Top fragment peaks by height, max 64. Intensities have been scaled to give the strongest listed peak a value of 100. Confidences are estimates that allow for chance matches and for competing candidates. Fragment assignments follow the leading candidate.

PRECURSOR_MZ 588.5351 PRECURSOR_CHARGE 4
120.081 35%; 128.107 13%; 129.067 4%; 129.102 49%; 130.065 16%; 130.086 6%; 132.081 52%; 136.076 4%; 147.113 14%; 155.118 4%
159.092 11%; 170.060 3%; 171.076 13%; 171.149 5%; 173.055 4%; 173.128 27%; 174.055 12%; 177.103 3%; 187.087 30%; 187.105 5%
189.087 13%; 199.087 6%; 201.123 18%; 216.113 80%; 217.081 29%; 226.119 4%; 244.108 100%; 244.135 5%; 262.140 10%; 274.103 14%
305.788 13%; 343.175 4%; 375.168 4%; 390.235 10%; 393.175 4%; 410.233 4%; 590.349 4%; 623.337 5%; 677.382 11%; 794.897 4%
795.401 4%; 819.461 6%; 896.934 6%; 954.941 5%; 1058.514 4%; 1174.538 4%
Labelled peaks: 147.113: y1 +K | 262.140: y2 +D | 390.235: y3 +K | 590.349: y5 +TV | 677.382: y6 +S | 1058.514: y8 +YW(+31.99) | 794.897: y13^2 | 896.934: y15^2 +GF | 244.108: b2 +GW | 343.175: b3 +V | 129.102: y1-H2O | 130.086: y1-NH3 | 187.105: y3-NH3^2 | 216.113: a2 | 171.076: ST-H2O internal | 173.055: DG internal | 173.128: VT-CO internal | 189.087: ST internal | 201.123: VT internal | 217.081: TD internal | 274.103: TDG internal | 120.081: Imm-F | 136.076: Imm-Y | 159.092: Imm-W | 795.401: y13^2 iso1
Match: GWVTDGFSSLKDYW(+31.99)STVKDK (confidence 0.85)
Modified residues: dioxidation on W14
Calculated monoisotopic mass: 2350.1117 Da
Error: -0.2 ppm
Bond coverage: 10 of 19
Measured neutral mass: 2350.111 Da
Order taken from the database: G1-W2, T4-D5, G6-F7, S8-D12, Y13-W14, T16-V17

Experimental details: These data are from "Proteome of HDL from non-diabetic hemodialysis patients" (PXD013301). The biological source of the sample is Homo sapiens. Recorded for this sample: material: HDL from plasma; clinical group: healthy control (potential kidney donor). Enzymatic digestion was performed using trypsin. Measured on Q Exactive.